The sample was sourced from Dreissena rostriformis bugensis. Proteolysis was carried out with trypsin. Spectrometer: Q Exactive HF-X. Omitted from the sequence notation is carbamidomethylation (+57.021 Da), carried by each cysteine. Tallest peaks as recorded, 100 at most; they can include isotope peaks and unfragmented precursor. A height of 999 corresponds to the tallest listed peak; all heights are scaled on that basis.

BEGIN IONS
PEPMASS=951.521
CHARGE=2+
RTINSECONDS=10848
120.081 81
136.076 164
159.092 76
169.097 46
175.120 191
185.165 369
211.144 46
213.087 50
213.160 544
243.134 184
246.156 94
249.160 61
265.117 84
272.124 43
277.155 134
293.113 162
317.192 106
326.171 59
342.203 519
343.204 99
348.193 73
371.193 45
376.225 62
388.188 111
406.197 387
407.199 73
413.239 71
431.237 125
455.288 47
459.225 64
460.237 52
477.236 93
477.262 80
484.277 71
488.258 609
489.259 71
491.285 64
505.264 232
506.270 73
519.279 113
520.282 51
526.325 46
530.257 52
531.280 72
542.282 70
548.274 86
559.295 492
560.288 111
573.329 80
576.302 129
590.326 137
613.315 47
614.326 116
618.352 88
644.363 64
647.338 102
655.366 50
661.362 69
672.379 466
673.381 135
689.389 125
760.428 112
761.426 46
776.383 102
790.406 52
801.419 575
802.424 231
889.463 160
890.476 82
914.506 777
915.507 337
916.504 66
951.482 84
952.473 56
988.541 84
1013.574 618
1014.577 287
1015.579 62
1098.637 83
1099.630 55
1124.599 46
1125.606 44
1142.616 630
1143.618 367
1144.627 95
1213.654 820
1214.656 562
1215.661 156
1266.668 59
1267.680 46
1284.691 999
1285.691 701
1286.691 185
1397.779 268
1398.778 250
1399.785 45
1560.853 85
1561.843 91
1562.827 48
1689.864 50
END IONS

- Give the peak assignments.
  175.12 is y1 +R, 246.16 is y2 +A, 317.19 is y3 +A, 431.24 is y4 +N, 488.26 is y5 +G, 559.30 is y6 +A, 672.38 is y7 +L, 801.42 is y8 +E, 914.51 is y9 +L, 1013.57 is y10 +V, 1142.62 is y11 +E, 1213.65 is y12 +A, 1284.69 is y13 +A, 1397.78 is y14 +L, 1560.85 is y15 +Y, 1689.86 is y16 +E, 213.16 is b2 +VL, 342.20 is b3 +E, 505.26 is b4 +Y, 618.35 is b5 +L, 689.39 is b6 +A, 760.43 is b7 +A, 889.46 is b8 +E, 988.54 is b9 +V, 1124.60 is y11-H2O, 1266.67 is y13-H2O, 185.17 is a2, 243.13 is int. LE, 249.16 is int. YL-CO, 265.12 is int. EY-CO, 272.12 is int. AAE, 277.16 is int. YL, 293.11 is int. EY, 348.19 is int. YLA, 371.19 is int. AAEV, 388.19 is int. LEY-H2O, 406.20 is int. LEY, 413.24 is int. AEVL, 455.29 is int. VLEL, 477.24 is int. EYLA, 519.28 is int. LEYL, 136.08 is immonium Y, 343.20 is b3 isotope, 407.20 is int. LEY isotope, 489.26 is y5 isotope, 506.27 is b4 isotope, 520.28 is int. LEYL isotope, 673.38 is y7 isotope, 761.43 is b7 isotope, 802.42 is y8 isotope, 915.51 is y9 isotope, 916.50 is y9 2nd isotope, 1014.58 is y10 isotope, 1015.58 is y10 2nd isotope, 1125.61 is y11-H2O isotope, 1143.62 is y11 isotope, 1144.63 is y11 2nd isotope, 1214.66 is y12 isotope, 1215.66 is y12 2nd isotope, 1267.68 is y13-H2O isotope, 1285.69 is y13 isotope, 1286.69 is y13 2nd isotope, 1398.78 is y14 isotope, 1399.79 is y14 2nd isotope

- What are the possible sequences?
  VLEYLAAEVLELAGNAAR [secure]

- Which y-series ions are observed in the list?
  y1, y2, y3, y4, y5, y6, y7, y8, y9, y10, y11, y12, y13, y14, y15 and y16.

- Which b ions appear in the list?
  b2, b3, b4, b5, b6, b7, b8 and b9.